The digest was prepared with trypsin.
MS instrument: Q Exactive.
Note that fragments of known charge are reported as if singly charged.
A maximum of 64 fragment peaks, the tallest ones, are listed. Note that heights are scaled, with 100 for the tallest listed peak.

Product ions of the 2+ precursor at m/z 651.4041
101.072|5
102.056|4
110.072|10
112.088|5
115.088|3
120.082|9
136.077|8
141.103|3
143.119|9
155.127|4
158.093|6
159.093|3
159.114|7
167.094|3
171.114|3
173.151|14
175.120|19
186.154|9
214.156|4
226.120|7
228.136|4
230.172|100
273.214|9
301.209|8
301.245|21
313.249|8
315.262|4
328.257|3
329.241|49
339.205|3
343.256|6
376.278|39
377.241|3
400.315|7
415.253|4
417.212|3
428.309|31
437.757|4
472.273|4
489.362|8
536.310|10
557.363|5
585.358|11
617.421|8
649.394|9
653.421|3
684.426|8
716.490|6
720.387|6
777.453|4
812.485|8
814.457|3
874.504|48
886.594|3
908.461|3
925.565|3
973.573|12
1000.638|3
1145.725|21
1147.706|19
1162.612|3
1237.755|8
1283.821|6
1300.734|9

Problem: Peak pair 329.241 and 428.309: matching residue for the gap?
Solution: Gap: 99.068 | Match: valine (V) | Residue mass: 99.068

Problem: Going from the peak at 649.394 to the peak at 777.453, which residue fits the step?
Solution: The difference is 128.059, which corresponds to glutamine (Q), residue mass 128.059.

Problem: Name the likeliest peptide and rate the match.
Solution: (+229.16)-VVPQLC(+57.02)K(+229.16)
Match confidence: 99%

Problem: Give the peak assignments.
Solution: 101.072: Imm-Q, 230.172: cleaved tag, 301.245: a1, 329.241: b1, 339.205: internal PQL, 376.278: y1, 400.315: a2, 428.309: b2, 437.757: y5++, 536.310: y2, 649.394: y3, 653.421: b4, 777.453: y4, 874.504: y5, 973.573: y6

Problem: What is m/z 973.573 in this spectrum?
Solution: Assignment for m/z 973.573: y6, i.e. the last 6 residues (VPQLCK), charge 1+.

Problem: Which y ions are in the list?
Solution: y1, y2, y3, y4, y5 and y6.